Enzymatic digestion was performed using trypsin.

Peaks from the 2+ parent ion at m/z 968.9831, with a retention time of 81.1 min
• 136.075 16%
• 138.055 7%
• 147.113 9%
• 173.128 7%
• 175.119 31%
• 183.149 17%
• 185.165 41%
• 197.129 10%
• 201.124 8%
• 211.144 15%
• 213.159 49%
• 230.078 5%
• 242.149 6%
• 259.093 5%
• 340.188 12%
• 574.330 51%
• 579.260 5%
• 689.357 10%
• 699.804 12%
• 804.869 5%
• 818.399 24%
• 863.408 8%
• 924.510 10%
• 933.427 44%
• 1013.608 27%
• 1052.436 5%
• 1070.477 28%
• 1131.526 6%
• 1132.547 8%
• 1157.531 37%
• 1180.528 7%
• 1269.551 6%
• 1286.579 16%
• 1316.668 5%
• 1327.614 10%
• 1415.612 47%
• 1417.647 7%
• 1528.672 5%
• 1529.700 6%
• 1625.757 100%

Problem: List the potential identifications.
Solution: VIVPLEESHDEDAQLSR [0.99]

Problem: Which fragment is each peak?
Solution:
* 173.128 = LS-CO internal
* 175.119 = y1
* 183.149 = PL-CO internal
* 185.165 = a2
* 197.129 = VP internal
* 201.124 = LS internal
* 211.144 = PL internal
* 213.159 = b2
* 242.149 = QL internal
* 259.093 = EE internal
* 340.188 = PLE internal
* 574.330 = y5
* 579.260 = y10²⁺
* 689.357 = y6
* 699.804 = y12-NH3²⁺
* 804.869 = y14-NH3²⁺
* 818.399 = y7
* 933.427 = y8
* 1070.477 = y9
* 1157.531 = y10
* 1269.551 = y11-NH3
* 1286.579 = y11
* 1415.612 = y12
* 1528.672 = y13
* 1625.757 = y14